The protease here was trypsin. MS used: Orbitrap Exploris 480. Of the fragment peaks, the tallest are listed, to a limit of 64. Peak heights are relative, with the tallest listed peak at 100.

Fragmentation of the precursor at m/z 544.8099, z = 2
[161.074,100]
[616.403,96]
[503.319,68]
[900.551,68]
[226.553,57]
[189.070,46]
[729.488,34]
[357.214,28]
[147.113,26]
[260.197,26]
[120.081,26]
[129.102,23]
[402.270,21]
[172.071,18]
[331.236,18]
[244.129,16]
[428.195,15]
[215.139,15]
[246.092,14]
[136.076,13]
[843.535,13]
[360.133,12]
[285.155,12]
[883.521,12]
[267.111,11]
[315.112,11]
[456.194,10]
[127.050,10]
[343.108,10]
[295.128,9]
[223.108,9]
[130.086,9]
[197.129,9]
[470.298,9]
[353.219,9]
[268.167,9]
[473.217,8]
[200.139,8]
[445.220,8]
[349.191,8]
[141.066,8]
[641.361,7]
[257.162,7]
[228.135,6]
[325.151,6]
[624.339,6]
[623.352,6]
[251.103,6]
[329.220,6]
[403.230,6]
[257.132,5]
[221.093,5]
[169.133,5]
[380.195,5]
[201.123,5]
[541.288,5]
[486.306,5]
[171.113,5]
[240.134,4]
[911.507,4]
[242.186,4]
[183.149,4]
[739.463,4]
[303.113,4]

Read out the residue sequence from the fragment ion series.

With a charge of 2+, the precursor at m/z 544.8099 amounts to 1087.605 Da as a neutral molecule.

y series, read from the C-terminus, beginning at water plus a proton (19.018):
y1 147.113: +128.095 = K
y2 260.197: +113.084 = L/I
y3 331.236: +71.039 = A
y4 402.270: +71.034 = A
y5 503.319: +101.049 = T
y6 616.403: +113.084 = L/I
y7 729.488: +113.085 = L/I
y8 843.535: +114.047 = N
y9 900.551: +57.016 = G
Final y -> MH+: 188.06 = perhaps G + M, or S + T (order unknown)

From the N-terminus, the b series, with one proton (1.007) as its origin:
b2 189.070: +188.063 = perhaps G + M, or S + T (order unknown)
b3 246.092: +57.022 = G
b4 360.133: +114.041 = N
b5 473.217: +113.084 = L/I

From these steps alone: <188.063>GNLLTAALK. Read L as L or I.

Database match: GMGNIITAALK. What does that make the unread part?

188.063: GM, 188.062 by calculation
The whole peptide comes to 1087.606 Da, against 1087.605 measured.

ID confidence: 99%
Ion assignments: 161.074: a2; 616.403: y6; 503.319: y5; 900.551: y9; 189.070: b2; 729.488: y7; 357.214: ITAA internal; 147.113: y1; 260.197: y2; 129.102: y1-H2O; 402.270: y4; 172.071: GN internal; 331.236: y3; 244.129: TAA internal; 215.139: IT internal; 246.092: b3; 843.535: y8; 360.133: b4; 285.155: GNI internal; 883.521: y9-NH3; 456.194: b5-NH3; 343.108: b4-NH3; 130.086: y1-NH3; 197.129: IT-H2O internal; 473.217: b5; 200.139: NI-CO internal; 445.220: a5; 228.135: NI internal; 242.186: y2-H2O; 303.113: MGN internal